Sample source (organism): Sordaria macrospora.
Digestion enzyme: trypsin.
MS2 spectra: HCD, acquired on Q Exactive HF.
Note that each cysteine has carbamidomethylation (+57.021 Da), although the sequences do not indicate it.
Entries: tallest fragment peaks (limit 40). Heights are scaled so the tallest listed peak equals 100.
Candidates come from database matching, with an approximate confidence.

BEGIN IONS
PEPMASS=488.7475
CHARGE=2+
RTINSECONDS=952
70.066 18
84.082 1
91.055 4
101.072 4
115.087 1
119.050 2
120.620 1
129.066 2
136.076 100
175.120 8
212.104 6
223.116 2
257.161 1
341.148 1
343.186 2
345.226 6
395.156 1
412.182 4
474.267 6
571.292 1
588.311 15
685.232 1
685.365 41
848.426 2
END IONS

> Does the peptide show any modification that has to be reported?
No modification to report.

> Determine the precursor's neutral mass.
975.480 Da = 2 × (m/z − 1.00728).

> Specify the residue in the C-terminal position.
The residue is arginine (R).

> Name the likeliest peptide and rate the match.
{"GAYPNEAVR": "99%"}

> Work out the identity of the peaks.
175.120: y(1) +R, 345.226: y(3) +AV, 474.267: y(4) +E, 588.311: y(5) +N, 685.365: y(6) +P, 343.186: y(6)^2, 848.426: y(7) +Y, 129.066: b(2) +GA, 257.161: y(2)-NH3, 101.072: a(2), 212.104: PN internal, 341.148: PNE internal, 412.182: PNEA internal, 70.066: imm P, 136.076: imm Y

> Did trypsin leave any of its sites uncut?
Zero missed sites.

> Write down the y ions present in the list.
y1, y3, y4, y5, y6 and y7.

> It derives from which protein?
Pyruvate kinase (SMACR_04927, A0A8S8ZME6), residues 351 to 359.